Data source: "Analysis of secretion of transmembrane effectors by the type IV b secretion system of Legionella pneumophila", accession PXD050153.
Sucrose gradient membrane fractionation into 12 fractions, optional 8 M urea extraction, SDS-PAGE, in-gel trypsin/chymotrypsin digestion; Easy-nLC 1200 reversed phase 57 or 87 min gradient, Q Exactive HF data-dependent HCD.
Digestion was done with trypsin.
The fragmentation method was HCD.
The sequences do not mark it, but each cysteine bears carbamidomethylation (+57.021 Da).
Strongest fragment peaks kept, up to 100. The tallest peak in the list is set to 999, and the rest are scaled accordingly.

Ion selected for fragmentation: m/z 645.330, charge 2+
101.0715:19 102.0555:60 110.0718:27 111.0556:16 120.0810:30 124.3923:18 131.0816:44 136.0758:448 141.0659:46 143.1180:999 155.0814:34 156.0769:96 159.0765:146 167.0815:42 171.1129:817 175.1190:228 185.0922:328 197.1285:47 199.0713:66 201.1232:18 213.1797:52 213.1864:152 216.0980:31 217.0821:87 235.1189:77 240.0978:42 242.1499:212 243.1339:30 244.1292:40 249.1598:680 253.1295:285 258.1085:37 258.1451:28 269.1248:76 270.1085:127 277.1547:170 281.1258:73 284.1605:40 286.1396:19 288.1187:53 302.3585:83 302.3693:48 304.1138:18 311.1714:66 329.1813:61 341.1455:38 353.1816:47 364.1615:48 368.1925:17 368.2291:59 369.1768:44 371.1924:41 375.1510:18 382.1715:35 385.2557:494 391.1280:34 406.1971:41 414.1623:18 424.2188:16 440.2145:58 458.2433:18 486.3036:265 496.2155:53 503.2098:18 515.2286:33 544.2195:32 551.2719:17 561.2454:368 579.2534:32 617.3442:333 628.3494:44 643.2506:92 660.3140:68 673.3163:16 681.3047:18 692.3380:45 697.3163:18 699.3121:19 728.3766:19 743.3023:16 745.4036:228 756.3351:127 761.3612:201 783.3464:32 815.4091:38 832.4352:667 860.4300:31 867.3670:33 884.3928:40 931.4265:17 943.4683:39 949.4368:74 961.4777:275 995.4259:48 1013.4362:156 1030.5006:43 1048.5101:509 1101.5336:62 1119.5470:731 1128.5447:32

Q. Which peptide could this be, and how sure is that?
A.
- AVASESQMTPLR: confident

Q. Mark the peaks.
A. y1+ 175.1190 | y3+ 385.2557 | y4+ 486.3036 | y5+ 617.3442 | y6+ 745.4036 | y7+ 832.4352 | y8+ 961.4777 | y9+ 1048.5101 | y10+ 1119.5470 | b2+ 171.1129 | b3+ 242.1499 | b4+ 329.1813 | b7+ 673.3163 | y3-NH3+ 368.2291 | y6-NH3+ 728.3766 | y7-NH3+ 815.4091 | y8-H2O+ 943.4683 | y9-H2O+ 1030.5006 | y10-H2O+ 1101.5336 | y10-H2O++ 551.2719 | b4-H2O+ 311.1714 | b5-H2O+ 440.2145 | a2+ 143.1180 | internal-AS-CO 131.0816 | internal-AS-H2O 141.0659 | internal-AS 159.0765 | internal-SE-H2O 199.0713 | internal-SQ 216.0980 | internal-SE 217.0821 | internal-VAS 258.1451 | internal-ASE-H2O 270.1085 | internal-ASE 288.1187 | internal-SES 304.1138 | internal-ASES 375.1510 | immonium Q 101.0715 | immonium E 102.0555

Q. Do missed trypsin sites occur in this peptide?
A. There are none.